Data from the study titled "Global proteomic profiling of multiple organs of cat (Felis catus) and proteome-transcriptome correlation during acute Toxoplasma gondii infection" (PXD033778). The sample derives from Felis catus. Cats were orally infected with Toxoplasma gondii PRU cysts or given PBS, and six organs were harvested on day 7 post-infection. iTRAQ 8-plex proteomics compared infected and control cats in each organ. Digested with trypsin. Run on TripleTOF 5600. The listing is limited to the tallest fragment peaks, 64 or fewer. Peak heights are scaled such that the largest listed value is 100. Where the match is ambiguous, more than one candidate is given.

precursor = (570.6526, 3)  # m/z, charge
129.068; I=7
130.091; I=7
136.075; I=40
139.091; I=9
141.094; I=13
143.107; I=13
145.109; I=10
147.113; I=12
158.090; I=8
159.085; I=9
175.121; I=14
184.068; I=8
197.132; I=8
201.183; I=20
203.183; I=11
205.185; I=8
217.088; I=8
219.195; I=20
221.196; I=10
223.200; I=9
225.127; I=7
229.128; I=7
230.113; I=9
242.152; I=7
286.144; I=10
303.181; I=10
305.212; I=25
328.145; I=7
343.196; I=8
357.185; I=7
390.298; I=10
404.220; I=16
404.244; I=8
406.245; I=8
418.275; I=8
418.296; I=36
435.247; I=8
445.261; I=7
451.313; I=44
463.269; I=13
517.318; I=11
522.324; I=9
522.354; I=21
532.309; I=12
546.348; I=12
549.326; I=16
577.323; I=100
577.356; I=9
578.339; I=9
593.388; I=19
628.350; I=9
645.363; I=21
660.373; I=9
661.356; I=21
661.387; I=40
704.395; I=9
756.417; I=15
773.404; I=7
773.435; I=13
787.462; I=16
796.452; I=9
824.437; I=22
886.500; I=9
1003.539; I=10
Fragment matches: 175.121 y1+ +R, 303.181 y3+ +GA, 404.220 y4+ +T, 517.318 y5+ +L, 645.363 y6+ +Q, 773.435 y7+ +Q, 886.500 y8+ +L, 418.296 b1+ +[+304.2054]-I, 546.348 b2+ +Q, 661.387 b3+ +D, 824.437 b4+ +Y, 158.090 y1-NH3+, 229.128 y2-NH3+, 628.350 y6-NH3+, 435.247 y8-NH3++, 390.298 a1+, 796.452 a4+, 230.113 internal TGA, 343.196 internal QLT, 136.075 Imm-Y, 305.212 tag ion
Possible peptides:
  [+304.2054]-IQDYLQQLTGAR - secure
Modified residues: an iTRAQ 8-plex tag on the N-terminus
Precursor error: -3.2 ppm
Backbone bonds with an ion: 10 of 11
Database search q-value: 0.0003
Protein's organism: Felis catus
Precursor neutral mass: 1708.936 Da
Order not fixed by the main ion series: G10-A11